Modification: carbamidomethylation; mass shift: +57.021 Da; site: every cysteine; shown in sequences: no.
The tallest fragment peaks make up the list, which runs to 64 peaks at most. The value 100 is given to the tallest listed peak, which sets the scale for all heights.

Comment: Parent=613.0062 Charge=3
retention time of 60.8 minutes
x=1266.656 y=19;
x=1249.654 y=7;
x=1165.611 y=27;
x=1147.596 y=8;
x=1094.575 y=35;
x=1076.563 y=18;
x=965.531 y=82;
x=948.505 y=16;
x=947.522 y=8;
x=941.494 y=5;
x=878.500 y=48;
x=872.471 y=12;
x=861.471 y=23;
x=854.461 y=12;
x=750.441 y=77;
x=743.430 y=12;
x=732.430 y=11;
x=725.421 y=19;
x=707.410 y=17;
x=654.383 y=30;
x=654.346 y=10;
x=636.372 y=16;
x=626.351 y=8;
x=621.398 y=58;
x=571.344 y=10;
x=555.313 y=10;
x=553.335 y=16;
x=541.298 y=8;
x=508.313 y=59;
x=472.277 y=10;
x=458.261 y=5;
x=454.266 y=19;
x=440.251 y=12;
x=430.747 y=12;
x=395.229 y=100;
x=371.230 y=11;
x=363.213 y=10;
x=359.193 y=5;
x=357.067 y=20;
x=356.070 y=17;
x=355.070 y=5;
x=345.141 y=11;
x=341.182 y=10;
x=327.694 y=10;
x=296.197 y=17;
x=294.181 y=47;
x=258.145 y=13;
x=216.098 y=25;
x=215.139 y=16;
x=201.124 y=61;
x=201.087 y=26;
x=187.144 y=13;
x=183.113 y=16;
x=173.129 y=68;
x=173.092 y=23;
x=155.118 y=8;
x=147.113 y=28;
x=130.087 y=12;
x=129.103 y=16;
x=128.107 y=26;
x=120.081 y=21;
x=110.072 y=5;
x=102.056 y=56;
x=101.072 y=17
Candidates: {"VTLGSLTAESQELLTFK": "high, 99%"}
Chemical formula: C82H137N19O28
Mass error: +4.7 ppm
Bond coverage: 14 of 16
Precursor neutral mass: 1835.997 Da
Residues whose order the peaks leave open: V1-T2, L3-G4
Ions assigned:
- 395.229: y3
- 965.531: y8
- 750.441: y6
- 173.129: a2
- 201.124: b2
- 508.313: y4
- 621.398: y5
- 102.056: immonium E
- 878.500: y7
- 294.181: y2
- 1094.575: y9
- 654.383: b7-H2O
- 147.113: y1
- 1165.611: y10
- 201.087: int AE
- 216.098: int SQ
- 861.471: y7-NH3
- 173.092: int TA
- 120.081: immonium F
- 725.421: b8-H2O
- 1266.656: y11
- 1076.563: y9-H2O
- 296.197: b3-H2O
- 101.072: immonium Q
- 553.335: b6-H2O
- 129.103: y1-H2O
- 215.139: int TL
- 948.505: y8-NH3
- 183.113: b2-H2O
- 187.144: int TL-CO
- 258.145: int LGS
- 430.747: y7-H2O++
- 130.087: y1-NH3
- 872.471: b9
- 854.461: b9-H2O
- 440.251: b5-H2O
- 743.430: b8
- 345.141: int ESQ
- 371.230: b4
- 732.430: y6-H2O
- 571.344: b6
- 1147.596: y10-H2O
- 947.522: y8-H2O
- 941.494: b10-H2O
- 458.261: b5
- 359.193: int TLGS

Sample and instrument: Species of origin: Homo sapiens. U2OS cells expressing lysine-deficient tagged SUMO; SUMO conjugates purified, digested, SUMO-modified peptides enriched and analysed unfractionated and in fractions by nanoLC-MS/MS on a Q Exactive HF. Sample conditions: strain: U2OS; material: cells; method: Q Exactive HF; fraction: F5. Cleavage enzyme: trypsin. Frag. method: HCD.